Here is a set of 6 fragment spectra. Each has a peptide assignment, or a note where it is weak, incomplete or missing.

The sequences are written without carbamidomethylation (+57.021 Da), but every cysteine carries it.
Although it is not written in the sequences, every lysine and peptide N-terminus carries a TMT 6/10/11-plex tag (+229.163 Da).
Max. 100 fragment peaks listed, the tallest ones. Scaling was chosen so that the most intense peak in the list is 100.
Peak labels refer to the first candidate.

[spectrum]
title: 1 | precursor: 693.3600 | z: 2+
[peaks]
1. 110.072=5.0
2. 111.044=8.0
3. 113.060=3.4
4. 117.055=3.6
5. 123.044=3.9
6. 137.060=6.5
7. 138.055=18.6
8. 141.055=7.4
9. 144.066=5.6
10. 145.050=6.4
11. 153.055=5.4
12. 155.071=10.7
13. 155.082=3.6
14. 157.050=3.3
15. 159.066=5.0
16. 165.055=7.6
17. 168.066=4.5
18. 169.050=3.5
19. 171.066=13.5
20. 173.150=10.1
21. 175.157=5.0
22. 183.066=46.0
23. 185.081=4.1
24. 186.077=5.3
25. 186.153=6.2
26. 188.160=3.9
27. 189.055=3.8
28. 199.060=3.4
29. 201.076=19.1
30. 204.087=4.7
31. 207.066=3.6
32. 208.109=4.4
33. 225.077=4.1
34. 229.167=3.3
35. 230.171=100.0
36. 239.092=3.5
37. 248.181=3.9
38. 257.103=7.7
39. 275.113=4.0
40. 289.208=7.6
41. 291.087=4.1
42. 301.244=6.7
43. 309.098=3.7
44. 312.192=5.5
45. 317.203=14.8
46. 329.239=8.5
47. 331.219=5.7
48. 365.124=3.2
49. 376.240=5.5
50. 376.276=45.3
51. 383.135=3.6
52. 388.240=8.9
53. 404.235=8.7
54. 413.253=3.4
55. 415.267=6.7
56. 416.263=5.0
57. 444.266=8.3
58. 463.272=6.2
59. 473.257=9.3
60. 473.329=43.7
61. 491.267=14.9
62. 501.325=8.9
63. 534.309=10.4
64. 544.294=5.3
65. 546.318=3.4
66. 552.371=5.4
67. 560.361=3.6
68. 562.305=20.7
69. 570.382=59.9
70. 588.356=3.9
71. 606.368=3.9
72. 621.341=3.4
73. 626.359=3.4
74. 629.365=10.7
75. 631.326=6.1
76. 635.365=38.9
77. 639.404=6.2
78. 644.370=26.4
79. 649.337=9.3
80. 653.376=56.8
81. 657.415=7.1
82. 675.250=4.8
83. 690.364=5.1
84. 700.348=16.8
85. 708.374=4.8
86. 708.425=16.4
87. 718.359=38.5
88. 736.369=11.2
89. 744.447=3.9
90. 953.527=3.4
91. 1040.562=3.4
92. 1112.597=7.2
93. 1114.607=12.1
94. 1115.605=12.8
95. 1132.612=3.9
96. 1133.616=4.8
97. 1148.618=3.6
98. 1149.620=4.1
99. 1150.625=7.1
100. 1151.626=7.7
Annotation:
- y1, 376.28
- y2, 473.33
- y3, 570.38
- b1, 317.20
- b2, 404.24
- b3, 491.27
- b4, 562.31
- b5, 649.34
- y3-H2O, 552.37
- y4-H3PO4, 639.40
- b3-H2O, 473.26
- b4-H2O, 544.29
- b5-H2O, 631.33
- b6-H3PO4, 718.36
- a1, 289.21
- a2, 376.24
- a3, 463.27
- a4, 534.31
- a5, 621.34
- prec-H3PO4++, 644.37
- whole tag, 230.17
Candidate sequences:
* SSSASS[Phospho]PPK, probability 0.85
* SSSAS[Phospho]SPPK, probability 0.10
Too few site-determining ions to place the modification firmly.
Protein match: Methyl-CpG-binding protein 2 (Mecp2, Q9Z2D6) | Neutral mass: 1384.705 Da

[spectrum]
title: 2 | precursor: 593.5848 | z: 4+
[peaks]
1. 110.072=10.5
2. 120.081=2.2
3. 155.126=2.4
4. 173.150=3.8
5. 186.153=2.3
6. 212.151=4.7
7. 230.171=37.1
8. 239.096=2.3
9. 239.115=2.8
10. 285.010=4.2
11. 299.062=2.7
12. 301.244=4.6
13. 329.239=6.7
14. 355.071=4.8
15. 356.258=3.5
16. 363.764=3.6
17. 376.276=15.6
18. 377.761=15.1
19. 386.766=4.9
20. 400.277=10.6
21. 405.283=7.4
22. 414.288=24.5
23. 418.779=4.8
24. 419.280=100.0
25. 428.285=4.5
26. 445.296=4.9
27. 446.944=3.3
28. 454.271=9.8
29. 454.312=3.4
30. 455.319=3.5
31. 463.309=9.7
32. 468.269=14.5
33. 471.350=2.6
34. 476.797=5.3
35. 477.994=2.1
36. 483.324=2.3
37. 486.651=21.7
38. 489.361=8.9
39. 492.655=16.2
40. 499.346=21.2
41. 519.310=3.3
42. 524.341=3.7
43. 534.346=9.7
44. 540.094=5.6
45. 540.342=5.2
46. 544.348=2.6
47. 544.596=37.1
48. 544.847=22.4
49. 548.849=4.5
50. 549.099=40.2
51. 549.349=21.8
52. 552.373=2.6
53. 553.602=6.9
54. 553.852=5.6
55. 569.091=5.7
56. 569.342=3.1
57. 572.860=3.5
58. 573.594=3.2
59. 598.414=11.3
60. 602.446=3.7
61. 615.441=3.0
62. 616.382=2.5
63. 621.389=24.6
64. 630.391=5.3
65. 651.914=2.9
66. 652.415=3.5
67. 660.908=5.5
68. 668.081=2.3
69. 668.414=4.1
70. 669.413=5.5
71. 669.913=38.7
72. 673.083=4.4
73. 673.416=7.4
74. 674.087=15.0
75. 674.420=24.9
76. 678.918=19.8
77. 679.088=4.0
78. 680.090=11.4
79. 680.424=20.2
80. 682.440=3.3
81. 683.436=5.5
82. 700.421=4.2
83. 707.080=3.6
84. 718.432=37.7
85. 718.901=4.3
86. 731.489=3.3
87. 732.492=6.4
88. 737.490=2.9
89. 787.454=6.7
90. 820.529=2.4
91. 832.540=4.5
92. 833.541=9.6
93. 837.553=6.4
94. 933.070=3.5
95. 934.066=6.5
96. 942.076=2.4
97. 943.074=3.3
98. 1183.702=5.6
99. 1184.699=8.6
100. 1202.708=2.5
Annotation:
- y1, 376.28
- y2, 463.31
- y3, 534.35
- y5, 718.43
- y9++, 718.90
- b1, 329.24
- b2, 400.28
- b3, 499.35
- b4, 598.41
- b5++, 377.76
- b6++, 468.27
- y2-H2O, 445.30
- y5-H2O, 700.42
- y6-H3PO4, 787.45
- y7-H3PO4++, 572.86
- y9-H3PO4++, 669.91
- b5-NH3, 737.49
- b6-H3PO4, 837.55
- b6-H3PO4++, 419.28
- a1, 301.24
- a3, 471.35
- prec-H3PO4++++, 569.09
- internal PPK, 552.37
- whole tag, 230.17
- prec-H3PO4++++ isotope, 569.34
Candidate sequences:
* VAVVRT[Phospho]PPKS[Phospho]PSASK, probability 0.99
Protein match: Microtubule-associated protein tau (Mapt, P10637) | Neutral mass: 2370.310 Da

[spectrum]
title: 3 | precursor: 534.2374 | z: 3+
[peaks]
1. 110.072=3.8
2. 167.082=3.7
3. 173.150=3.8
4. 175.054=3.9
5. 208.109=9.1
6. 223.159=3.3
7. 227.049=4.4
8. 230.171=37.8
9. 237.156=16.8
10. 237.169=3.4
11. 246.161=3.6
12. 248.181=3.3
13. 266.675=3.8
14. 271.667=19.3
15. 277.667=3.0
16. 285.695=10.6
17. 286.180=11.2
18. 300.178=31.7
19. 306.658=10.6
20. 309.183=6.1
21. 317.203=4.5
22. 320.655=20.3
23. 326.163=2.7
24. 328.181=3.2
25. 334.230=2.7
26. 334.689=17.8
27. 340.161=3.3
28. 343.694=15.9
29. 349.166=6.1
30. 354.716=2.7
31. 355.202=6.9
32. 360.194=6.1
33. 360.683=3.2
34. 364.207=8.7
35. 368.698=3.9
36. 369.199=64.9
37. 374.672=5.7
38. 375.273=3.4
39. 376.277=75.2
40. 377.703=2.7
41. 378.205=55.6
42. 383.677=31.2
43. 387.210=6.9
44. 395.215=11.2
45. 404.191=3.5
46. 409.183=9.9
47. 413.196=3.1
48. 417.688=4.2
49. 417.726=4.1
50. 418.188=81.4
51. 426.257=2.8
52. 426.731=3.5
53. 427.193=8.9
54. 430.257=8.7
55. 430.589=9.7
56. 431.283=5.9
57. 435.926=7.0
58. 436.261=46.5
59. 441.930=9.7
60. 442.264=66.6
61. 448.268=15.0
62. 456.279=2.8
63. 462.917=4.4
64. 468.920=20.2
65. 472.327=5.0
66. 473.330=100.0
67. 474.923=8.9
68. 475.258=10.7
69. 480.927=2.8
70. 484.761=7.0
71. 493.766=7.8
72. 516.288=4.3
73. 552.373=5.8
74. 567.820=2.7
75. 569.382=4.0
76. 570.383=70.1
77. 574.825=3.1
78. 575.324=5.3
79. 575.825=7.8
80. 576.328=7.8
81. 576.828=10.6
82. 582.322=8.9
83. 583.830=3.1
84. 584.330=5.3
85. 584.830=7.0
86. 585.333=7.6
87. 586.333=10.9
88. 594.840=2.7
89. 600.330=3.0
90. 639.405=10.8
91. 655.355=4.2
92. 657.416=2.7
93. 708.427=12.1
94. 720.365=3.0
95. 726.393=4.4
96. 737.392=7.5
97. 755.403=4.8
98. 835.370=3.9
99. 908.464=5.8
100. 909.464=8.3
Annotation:
- y1, 376.28
- y2, 473.33
- y2++, 237.17
- y3, 570.38
- y3++, 285.70
- b1, 317.20
- b2++, 237.16
- b3++, 320.66
- b4++, 349.17
- y3-H2O, 552.37
- y4-H3PO4, 639.41
- y4-NH3++, 360.68
- b2-NH3, 456.28
- b3-H3PO4++, 271.67
- b4-H3PO4++, 300.18
- b4-H2O++, 340.16
- b5-H3PO4++, 383.68
- whole tag, 230.17
Candidate sequences:
* SRS[Phospho]GS[Phospho]S[Phospho]PPK, probability 0.99
Protein match: Serine/arginine repetitive matrix protein 2 (Srrm2, Q8BTI8) | Neutral mass: 1599.690 Da

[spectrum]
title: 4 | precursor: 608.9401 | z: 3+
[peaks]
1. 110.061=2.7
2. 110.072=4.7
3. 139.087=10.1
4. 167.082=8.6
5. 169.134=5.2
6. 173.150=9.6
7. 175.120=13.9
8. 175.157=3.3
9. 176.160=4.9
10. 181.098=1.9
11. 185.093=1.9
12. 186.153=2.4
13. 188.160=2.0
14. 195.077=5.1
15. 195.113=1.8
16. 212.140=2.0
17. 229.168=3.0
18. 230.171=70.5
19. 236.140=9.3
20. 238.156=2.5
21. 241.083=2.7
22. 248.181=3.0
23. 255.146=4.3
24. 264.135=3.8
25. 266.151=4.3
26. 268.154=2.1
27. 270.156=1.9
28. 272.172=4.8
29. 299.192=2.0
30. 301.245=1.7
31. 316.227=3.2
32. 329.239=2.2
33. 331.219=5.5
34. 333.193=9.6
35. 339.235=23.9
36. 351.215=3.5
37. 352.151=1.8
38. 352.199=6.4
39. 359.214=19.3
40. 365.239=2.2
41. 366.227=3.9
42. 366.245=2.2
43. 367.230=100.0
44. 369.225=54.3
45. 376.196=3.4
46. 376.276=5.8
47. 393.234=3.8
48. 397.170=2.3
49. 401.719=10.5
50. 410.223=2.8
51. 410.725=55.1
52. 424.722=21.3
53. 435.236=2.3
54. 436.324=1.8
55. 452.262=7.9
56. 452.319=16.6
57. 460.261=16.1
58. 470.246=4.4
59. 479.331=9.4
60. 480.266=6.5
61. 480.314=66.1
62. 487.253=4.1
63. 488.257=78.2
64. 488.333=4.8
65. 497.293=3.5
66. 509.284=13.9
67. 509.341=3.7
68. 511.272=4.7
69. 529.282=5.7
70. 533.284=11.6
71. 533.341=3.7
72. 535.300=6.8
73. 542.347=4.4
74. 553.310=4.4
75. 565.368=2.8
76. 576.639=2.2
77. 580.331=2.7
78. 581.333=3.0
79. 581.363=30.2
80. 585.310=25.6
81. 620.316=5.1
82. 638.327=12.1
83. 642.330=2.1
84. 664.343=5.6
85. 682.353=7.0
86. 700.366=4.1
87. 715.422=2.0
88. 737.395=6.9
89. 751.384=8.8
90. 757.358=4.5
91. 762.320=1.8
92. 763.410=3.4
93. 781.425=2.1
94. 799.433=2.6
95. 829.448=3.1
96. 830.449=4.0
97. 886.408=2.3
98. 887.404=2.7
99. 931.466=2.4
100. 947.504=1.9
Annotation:
- y1, 175.12
- y2, 272.17
- y3, 369.23
- b1, 359.21
- b2, 488.26
- b3, 585.31
- y2-NH3, 255.15
- y3-H2O, 351.22
- y3-NH3, 352.20
- y4-H3PO4, 452.26
- y5-H3PO4, 553.31
- y6-H2O, 762.32
- y7-H3PO4, 781.43
- b2-H2O, 470.25
- b5-H3PO4, 751.38
- b7-H3PO4, 947.50
- a1, 331.22
- a2, 460.26
- whole tag, 230.17
Candidate sequences:
* EEPPS[Phospho]PVETT[Phospho]PPR, probability 0.90
* EEPPS[Phospho]PVET[Phospho]TPPR, probability 0.10
Too few site-determining ions to place the modification firmly.
Protein match: Lysine-specific demethylase PHF2 (Phf2, Q9WTU0) | Neutral mass: 1823.798 Da

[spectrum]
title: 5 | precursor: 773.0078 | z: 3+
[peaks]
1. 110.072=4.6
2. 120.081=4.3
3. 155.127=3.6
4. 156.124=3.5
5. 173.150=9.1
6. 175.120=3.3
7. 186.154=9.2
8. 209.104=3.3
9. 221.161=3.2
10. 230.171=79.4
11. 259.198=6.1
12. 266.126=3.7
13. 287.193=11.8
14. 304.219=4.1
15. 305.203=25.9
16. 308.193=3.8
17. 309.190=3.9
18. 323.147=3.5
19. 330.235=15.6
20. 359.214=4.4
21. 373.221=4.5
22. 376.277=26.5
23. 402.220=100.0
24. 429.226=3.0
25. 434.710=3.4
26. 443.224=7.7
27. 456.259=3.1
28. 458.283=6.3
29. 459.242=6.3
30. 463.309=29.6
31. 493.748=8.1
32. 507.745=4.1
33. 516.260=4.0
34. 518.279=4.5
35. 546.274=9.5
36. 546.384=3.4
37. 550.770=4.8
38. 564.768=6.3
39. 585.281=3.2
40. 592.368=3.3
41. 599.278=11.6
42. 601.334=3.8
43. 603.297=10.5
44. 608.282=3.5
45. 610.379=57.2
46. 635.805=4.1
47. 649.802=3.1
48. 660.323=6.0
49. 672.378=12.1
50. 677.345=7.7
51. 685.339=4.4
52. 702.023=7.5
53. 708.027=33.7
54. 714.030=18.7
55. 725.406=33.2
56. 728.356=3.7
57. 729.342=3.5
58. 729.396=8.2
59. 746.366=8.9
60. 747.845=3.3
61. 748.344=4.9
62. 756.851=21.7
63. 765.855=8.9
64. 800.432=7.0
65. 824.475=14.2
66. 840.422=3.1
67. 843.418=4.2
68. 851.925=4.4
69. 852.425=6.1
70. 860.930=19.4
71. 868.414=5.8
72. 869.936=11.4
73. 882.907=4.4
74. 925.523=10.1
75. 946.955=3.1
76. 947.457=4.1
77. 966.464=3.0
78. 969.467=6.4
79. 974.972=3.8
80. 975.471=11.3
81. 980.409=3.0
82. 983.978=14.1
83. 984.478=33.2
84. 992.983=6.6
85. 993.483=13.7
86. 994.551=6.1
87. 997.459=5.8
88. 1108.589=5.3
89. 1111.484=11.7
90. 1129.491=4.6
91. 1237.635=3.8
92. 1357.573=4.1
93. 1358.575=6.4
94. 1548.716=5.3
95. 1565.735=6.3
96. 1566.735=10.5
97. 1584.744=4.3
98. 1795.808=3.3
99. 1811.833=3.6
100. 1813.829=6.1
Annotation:
- y1, 376.28
- y2, 463.31
- y3, 610.38
- y4, 725.41
- y5, 824.48
- y6, 925.52
- y10++, 746.37
- b1, 287.19
- b9, 1111.48
- y3-H2O, 592.37
- y7-H3PO4, 994.55
- y8-H3PO4, 1108.59
- y9-H3PO4, 1237.64
- b5-NH3, 585.28
- b7-H3PO4, 728.36
- a1, 259.20
- imm. F, 120.08
- whole tag, 230.17
Candidate sequences:
* GNGSGGS[Phospho]RENS[Phospho]TVDFSK, probability 0.45
* GNGS[Phospho]GGSRENS[Phospho]TVDFSK, probability 0.40
Too few site-determining ions to place the modification firmly.
Protein match: Sodium bicarbonate cotransporter 3 (Slc4a7, Q8BTY2) | Neutral mass: 2316.002 Da

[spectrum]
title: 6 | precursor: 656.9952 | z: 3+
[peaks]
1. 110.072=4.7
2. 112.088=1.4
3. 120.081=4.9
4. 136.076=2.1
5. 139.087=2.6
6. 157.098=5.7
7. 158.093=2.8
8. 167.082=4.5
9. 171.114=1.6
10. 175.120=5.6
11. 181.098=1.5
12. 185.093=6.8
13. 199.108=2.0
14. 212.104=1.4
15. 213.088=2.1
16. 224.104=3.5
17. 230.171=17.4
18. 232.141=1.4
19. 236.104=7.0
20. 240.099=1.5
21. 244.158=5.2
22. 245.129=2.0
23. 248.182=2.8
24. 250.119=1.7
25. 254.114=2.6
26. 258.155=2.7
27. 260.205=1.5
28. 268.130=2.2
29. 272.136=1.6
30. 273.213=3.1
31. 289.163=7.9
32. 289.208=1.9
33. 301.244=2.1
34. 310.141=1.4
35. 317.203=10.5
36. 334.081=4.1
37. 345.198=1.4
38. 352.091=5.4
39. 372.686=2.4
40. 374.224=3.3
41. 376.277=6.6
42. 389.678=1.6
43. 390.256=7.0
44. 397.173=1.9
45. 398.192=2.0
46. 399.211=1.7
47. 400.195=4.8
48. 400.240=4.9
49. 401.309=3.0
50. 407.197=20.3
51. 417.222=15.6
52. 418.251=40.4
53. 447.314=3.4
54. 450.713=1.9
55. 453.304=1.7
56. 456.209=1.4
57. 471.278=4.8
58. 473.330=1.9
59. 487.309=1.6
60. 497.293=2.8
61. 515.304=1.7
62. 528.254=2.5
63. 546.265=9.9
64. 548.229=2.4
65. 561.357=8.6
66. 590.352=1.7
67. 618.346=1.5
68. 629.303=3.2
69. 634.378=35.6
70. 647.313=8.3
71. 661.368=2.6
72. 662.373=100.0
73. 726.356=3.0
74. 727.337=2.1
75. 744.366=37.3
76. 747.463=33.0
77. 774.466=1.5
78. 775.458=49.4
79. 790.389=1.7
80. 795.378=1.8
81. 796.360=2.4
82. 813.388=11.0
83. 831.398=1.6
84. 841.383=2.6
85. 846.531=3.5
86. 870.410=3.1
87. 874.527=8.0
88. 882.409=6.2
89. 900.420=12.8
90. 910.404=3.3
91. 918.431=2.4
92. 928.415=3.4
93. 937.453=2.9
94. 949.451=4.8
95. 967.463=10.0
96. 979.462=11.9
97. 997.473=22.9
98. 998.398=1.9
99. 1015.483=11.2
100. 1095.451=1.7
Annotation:
- y1, 175.12
- y2, 232.14
- y3, 289.16
- y4, 417.22
- y5, 546.27
- y6, 647.31
- y7, 744.37
- y7++, 372.69
- y9, 998.40
- y10, 1095.45
- y10++, 548.23
- b1, 317.20
- b2, 418.25
- b3, 515.30
- b4, 662.37
- b5, 775.46
- b6, 874.53
- y1-NH3, 158.09
- y3-NH3, 272.14
- y4-H2O, 399.21
- y4-NH3, 400.20
- y5-H2O, 528.25
- y6-H2O, 629.30
- y7-H2O, 726.36
- y7-NH3, 727.34
- y8-H3PO4, 813.39
- y8-H3PO4++, 407.20
- y9-H3PO4, 900.42
- y9-H3PO4++, 450.71
- y10-H3PO4, 997.47
- b2-H2O, 400.24
- b3-H2O, 497.29
- a1, 289.21
- a2, 390.26
- a3, 487.31
- a4, 634.38
- a5, 747.46
- a6, 846.53
- internal PS-CO, 157.10
- internal PS-H2O, 167.08
- internal TP-CO, 171.11
- internal TP-H2O, 181.10
- internal PS, 185.09
- internal TP, 199.11
- internal PF, 245.13
- internal PSS[Phospho]-H2O, 334.08
- internal PSS[Phospho], 352.09
- internal PTEQ, 456.21
- imm. R-NH3, 112.09
- imm. F, 120.08
- whole tag, 230.17
Candidate sequences:
* STPFIVPSS[Phospho]PTEQGGR, probability 0.90
* STPFIVPS[Phospho]SPTEQGGR, probability 0.10
Too few site-determining ions to place the modification firmly.
Protein match: TP53-binding protein 1 (Tp53bp1, P70399) | Neutral mass: 1967.964 Da

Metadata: The sample was obtained from Mus musculus. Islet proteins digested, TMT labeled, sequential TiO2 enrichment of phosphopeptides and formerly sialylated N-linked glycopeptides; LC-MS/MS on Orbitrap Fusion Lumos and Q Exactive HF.